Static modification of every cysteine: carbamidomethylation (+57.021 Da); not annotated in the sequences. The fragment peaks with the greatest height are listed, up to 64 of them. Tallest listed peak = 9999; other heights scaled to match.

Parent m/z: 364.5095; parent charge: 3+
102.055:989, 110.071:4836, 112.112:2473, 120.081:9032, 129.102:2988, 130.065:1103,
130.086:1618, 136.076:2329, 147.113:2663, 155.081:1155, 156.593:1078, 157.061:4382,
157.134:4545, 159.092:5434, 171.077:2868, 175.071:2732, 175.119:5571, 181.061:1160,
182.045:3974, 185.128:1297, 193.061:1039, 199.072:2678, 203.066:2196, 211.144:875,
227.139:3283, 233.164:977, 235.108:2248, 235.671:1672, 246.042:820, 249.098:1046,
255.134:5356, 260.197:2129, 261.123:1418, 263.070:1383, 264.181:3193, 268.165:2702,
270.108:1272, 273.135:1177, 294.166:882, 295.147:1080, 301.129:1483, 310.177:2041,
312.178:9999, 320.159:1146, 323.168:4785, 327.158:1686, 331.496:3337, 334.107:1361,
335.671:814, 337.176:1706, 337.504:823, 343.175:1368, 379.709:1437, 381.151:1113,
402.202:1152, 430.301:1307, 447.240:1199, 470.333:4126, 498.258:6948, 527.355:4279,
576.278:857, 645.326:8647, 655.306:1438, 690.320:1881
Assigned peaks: {"y1 +R": 175.12, "y2 +H": 312.18, "y2 2+": 156.59, "y3 +W": 498.26, "y4 +F": 645.33, "y4 2+": 323.17, "y5 2+ +I": 379.71, "b2 +DM(ox)": 263.07, "b3 +A": 334.11, "y2-H2O": 294.17, "b2-CH4SO": 199.07, "b3-CH4SO": 270.11, "precursor-CH4SO 3+": 343.18, "int. IFW": 447.24, "H immonium": 110.07, "F immonium": 120.08, "W immonium": 159.09}
Call: DM(ox)AIFWHR
Reliability: firm
Modifications: oxidation on M2 | Formula: C50H70N14O12S | Monoisotopic mass: 1090.5018 Da | Backbone bonds with an ion: 6 of 7

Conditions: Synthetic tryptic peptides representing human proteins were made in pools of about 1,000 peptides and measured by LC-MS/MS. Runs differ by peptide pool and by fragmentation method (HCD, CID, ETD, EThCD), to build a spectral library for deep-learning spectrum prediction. Conditions of this sample: run type: standard; material: synthetic tryptic peptide pool. Acquisition: HCD on Orbitrap Fusion ETD. These are synthetic peptides, not a digest.